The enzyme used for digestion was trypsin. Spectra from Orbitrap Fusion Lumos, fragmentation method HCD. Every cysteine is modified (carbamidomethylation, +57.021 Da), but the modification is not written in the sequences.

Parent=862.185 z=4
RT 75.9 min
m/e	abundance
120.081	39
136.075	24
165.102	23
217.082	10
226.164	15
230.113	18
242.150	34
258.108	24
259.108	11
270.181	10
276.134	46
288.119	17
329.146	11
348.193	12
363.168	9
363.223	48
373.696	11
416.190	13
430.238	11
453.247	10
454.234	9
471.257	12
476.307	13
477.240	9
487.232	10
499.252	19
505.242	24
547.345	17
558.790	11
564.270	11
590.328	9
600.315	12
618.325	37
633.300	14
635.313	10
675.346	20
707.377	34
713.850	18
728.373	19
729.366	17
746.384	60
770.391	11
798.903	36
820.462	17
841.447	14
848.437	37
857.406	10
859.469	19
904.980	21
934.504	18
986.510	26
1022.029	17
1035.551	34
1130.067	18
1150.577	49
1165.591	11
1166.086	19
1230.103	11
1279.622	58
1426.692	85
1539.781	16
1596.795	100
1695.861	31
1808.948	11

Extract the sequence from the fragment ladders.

Precursor m/z = 862.185, charge = 4+, neutral mass = 3444.711 Da.

y ladder from the C-terminus, baseline water + proton = 19.018:
y? 226.164: +207.146 = residues left unassigned
y? 363.223: +137.059 = H
y? 476.307: +113.084 = L/I
y? 547.345: +71.038 = A
y? 707.377: +160.032 = C(+57.02)
y? 820.462: +113.085 = L/I
y? 934.504: +114.042 = N
y? 1035.551: +101.047 = T
y? 1150.577: +115.026 = D
y? 1279.622: +129.045 = E
y? 1426.692: +147.070 = F
y? 1539.781: +113.089 = L/I
y? 1596.795: +57.014 = G
y? 1695.861: +99.066 = V
y? 1808.948: +113.087 = L/I
How far from the last y ion to MH+? 1636.77 = residues left unassigned

b fragments, read from the N-terminus, starting with one proton (1.007):
b2 276.134: +275.127 = tentatively F + Q, or K + M(+15.99), order unknown
b3 363.168: +87.034 = S
b5 505.242: +142.074 = a gap consistent with A + A
b6 618.325: +113.083 = L/I
b7 675.346: +57.021 = G
b8 746.384: +71.038 = A
b9 859.469: +113.085 = L/I

Between the cleavages of b 859.469 and y 1808.948, by the precursor mass: 778.31 = residues left unassigned

Putting the steps together: <275.127>S<142.074>LGAL<778.31>LVGLFEDTNLCALH<207.146>. This is not a full sequence. Mass does not tell L from I, so L stands for either.

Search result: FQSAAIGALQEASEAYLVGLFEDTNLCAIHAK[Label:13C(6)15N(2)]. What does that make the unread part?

- FQ: calculated 275.127, observed 275.127
- AA: calculated 142.074, observed 142.074
- QEASEAY: calculated 778.313, observed 778.31
- AK[Label:13C(6)15N(2)]: calculated 207.146, observed 207.146
Whole peptide: calculated 3444.712 Da, measured 3444.711.

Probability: 99%
Peak labels: F immonium at 120.08, Y immonium at 136.08, internal SE at 217.08, y2 at 226.16, internal SAA at 230.11, internal LQ at 242.15, internal QE at 258.11, b2-NH3 at 259.11, internal LVG at 270.18, b2 at 276.13, internal EAS at 288.12, internal QEA at 329.15, internal AYL at 348.19, b3 at 363.17, y3 at 363.22, b4-H2O at 416.19, y4 at 476.31, b5-H2O at 487.23, b5 at 505.24, y5 at 547.35, a6 at 590.33, b6-H2O at 600.32, b6 at 618.33, b7 at 675.35, y6 at 707.38, y12^2 at 713.85, b8-H2O at 728.37, b8 at 746.38, y13^2 at 770.39, y14^2 at 798.90, y7 at 820.46, y15^2 at 848.44, b9 at 859.47, y16^2 at 904.98, y8 at 934.50, y17^2 at 986.51, y18^2 at 1022.03, y9 at 1035.55, y20^2 at 1130.07, y10 at 1150.58, y21^2 at 1165.59, y21^2 13C at 1166.09, y22^2 at 1230.10, y11 at 1279.62, y12 at 1426.69, y13 at 1539.78, y14 at 1596.80, y15 at 1695.86, y16 at 1808.95